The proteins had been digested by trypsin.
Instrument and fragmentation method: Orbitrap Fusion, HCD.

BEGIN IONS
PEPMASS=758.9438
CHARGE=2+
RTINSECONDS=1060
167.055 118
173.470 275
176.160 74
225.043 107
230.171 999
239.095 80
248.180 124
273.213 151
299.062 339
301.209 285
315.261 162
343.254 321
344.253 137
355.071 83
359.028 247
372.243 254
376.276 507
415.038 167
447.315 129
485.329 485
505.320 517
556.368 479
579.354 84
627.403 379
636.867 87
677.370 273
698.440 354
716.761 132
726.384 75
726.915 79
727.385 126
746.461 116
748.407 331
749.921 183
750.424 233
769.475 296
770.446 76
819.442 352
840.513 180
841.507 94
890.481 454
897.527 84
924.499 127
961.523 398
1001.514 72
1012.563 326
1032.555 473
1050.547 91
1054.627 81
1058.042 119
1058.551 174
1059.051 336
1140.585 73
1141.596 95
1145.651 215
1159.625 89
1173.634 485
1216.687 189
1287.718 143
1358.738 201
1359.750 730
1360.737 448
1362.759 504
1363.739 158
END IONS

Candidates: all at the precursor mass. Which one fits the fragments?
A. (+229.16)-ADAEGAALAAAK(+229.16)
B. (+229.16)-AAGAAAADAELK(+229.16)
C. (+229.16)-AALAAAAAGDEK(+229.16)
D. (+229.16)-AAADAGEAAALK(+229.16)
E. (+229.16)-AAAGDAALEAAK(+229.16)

Answer: C
Totals of matched b and y ions: 5 for A, 6 for B, 21 for C, 6 for D and 7 for E.

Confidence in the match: 99%
Ion assignments: y1 (376.276); y2 (505.320); y4 (677.370); y5 (748.407); y6 (819.442); y7 (890.481); y8 (961.523); y9 (1032.555); y10 (1145.651); y11 (1216.687); b1 (301.209); b2 (372.243); b3 (485.329); b4 (556.368); b5 (627.403); b6 (698.440); b7 (769.475); b8 (840.513); b9 (897.527); b10 (1012.563); b11 (1141.596); a1 (273.213); a2 (344.253); parent-NH3^2 (750.424); cleaved tag (230.171)